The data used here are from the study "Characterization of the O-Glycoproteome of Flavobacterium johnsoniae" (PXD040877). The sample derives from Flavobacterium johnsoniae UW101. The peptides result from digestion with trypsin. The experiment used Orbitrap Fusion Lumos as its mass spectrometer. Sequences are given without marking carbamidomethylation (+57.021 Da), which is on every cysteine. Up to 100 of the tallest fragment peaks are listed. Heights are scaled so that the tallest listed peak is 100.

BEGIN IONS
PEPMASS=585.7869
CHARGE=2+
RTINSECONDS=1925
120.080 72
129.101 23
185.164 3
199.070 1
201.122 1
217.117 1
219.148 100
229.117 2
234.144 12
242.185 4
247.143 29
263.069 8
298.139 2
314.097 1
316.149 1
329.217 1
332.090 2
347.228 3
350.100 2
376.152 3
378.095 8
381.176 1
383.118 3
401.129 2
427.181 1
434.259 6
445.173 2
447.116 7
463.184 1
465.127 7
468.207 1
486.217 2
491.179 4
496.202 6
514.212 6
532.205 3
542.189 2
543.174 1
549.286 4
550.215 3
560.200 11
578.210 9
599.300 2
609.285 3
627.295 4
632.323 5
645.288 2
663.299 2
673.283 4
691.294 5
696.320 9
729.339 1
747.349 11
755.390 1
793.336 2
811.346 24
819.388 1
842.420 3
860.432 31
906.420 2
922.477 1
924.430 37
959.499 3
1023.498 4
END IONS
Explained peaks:
* 234.144 = y2 +KS
* 347.228 = y3 +L
* 434.259 = y4 +S
* 549.286 = y5 +D
* 696.320 = y6 +M(ox)
* 811.346 = y7 +D
* 924.430 = y8 +I
* 1023.498 = y9 +V
* 247.143 = b2 +FV
* 217.117 = y2-NH3
* 329.217 = y3-H2O
* 632.323 = y6-CH4SO
* 747.349 = y7-CH4SO
* 793.336 = y7-H2O
* 860.432 = y8-CH4SO
* 906.420 = y8-H2O
* 959.499 = y9-CH4SO
* 219.148 = a2
* 201.122 = internal SL
* 229.117 = internal ID
* 242.185 = internal LK
* 263.069 = internal DM(ox)
* 298.139 = internal DSL-H2O
* 316.149 = internal DSL
* 332.090 = internal M(ox)DS-H2O
* 350.100 = internal M(ox)DS
* 376.152 = internal IDM(ox)
* 378.095 = internal DM(ox)D
* 463.184 = internal M(ox)DSL
* 465.127 = internal DM(ox)DS
* 491.179 = internal IDM(ox)D
* 120.080 = imm. F
Proposed peptide: FVIDM(ox)DSLKS, 0.99
Theoretical neutral mass: 1169.5638 Da | Precursor error: -3.9 ppm | Intensity explained: 77% | Backbone bonds with an ion: 8 of 9 | Species: Flavobacterium johnsoniae | Order not shown by the fragments: K9-S10